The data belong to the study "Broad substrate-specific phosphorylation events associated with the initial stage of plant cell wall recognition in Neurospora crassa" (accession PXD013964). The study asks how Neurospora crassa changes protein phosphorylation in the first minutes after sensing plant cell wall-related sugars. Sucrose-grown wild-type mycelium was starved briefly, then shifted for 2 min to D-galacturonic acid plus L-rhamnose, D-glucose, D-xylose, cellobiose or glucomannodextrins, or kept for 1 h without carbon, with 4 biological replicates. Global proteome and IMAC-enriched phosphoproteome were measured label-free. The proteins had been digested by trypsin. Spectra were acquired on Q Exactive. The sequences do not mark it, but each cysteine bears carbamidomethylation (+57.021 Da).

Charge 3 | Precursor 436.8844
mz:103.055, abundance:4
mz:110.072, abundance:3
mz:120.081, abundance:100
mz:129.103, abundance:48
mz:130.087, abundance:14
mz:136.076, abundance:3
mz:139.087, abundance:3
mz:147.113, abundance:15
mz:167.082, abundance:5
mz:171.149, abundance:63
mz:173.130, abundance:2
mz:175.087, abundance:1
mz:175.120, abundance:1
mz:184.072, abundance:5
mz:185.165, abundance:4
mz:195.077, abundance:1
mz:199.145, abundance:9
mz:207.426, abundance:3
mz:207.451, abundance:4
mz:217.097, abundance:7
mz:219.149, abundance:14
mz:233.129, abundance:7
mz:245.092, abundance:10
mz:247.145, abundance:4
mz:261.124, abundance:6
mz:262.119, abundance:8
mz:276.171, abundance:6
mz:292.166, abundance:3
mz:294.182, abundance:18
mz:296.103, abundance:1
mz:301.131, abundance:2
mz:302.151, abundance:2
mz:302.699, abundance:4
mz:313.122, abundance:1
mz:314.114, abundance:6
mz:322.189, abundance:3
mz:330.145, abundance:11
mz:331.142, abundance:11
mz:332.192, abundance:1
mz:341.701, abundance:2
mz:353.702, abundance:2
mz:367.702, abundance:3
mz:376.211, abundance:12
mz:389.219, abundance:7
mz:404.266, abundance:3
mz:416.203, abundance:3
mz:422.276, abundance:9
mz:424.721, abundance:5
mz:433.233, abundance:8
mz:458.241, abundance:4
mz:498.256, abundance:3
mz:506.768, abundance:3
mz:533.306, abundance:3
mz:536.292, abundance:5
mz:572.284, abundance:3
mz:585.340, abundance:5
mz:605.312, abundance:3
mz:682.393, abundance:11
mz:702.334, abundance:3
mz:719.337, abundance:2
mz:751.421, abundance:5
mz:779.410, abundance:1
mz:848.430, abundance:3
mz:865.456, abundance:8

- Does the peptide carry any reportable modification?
  Yes, this peptide has phosphorylation on S5.

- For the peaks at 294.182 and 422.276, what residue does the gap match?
  The difference is 128.094, which corresponds to lysine (K), residue mass 128.095.

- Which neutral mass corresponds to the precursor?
  The value is 1307.631 Da, the product of (m/z − 1.00728) and 3.

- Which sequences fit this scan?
  1. VVFNS(ph)PYKFK (near certain)

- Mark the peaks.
  y1 at 147.11, y2 at 294.18, y3 at 422.28, y4 at 585.34, y5 at 682.39, y5^2 at 341.70, b2 at 199.15, y1-H2O at 129.10, y1-NH3 at 130.09, y2-H2O at 276.17, y3-H2O at 404.27, y6-H3PO4 at 751.42, y6-H3PO4^2 at 376.21, y7-H3PO4 at 865.46, y7-H3PO4^2 at 433.23, y8-H3PO4^2 at 506.77, a2 at 171.15, internal VF-CO at 219.15, internal PY-CO at 233.13, internal VF at 247.15, internal PY at 261.12, internal FN at 262.12, internal YK at 292.17, internal PYK at 389.22, immonium F at 120.08, immonium Y at 136.08

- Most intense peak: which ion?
  Identity of m/z 120.081: immonium F - the immonium ion of phenylalanine.

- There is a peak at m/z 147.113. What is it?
  m/z 147.113 is y1: the last residue (K), charge 1+.